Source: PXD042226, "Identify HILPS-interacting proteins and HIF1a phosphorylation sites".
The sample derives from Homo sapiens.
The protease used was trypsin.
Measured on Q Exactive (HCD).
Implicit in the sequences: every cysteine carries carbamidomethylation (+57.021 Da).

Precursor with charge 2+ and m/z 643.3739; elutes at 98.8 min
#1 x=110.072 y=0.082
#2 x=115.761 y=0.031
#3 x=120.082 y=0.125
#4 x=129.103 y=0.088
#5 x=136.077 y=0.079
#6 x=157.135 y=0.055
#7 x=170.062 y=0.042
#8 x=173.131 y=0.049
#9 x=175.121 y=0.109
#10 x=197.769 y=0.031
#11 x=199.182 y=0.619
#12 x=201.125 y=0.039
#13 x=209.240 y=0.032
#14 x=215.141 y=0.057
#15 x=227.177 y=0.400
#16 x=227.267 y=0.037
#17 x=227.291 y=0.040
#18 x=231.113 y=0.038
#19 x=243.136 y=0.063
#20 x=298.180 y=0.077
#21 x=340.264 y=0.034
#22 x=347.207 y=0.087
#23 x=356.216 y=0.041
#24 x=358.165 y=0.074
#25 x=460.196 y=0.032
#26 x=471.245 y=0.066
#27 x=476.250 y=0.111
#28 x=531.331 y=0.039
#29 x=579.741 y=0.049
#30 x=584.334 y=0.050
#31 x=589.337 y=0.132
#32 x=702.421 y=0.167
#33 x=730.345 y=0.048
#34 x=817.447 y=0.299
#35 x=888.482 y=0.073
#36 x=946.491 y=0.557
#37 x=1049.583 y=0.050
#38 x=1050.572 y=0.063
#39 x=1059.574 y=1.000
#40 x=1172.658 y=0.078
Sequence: IIIEDLLEATR
Assignment confidence: very strong, 99%
Modified residues: none
Calculated monoisotopic mass: 1284.7289 Da
Error: +3.4 ppm
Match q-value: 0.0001
Protein match: Stalled ribosome sensor GCN1 (GCN1, Q92616)
Protein positions: 2151-2161
Protein's organism: Homo sapiens
Measured neutral mass: 1284.733 Da
Order not fixed by the main ion series: A9-T10
Peak labels:
1059.574 → y_9
199.182 → a_2
946.491 → y_8
227.177 → b_2
817.447 → y_7
702.421 → y_6
589.337 → y_5
476.250 → y_4
175.121 → y_1
347.207 → y_3
1172.658 → y_10
358.165 → int(IED)
243.136 → int(IE)
215.141 → int(IE-CO)
584.334 → b_5
340.264 → b_3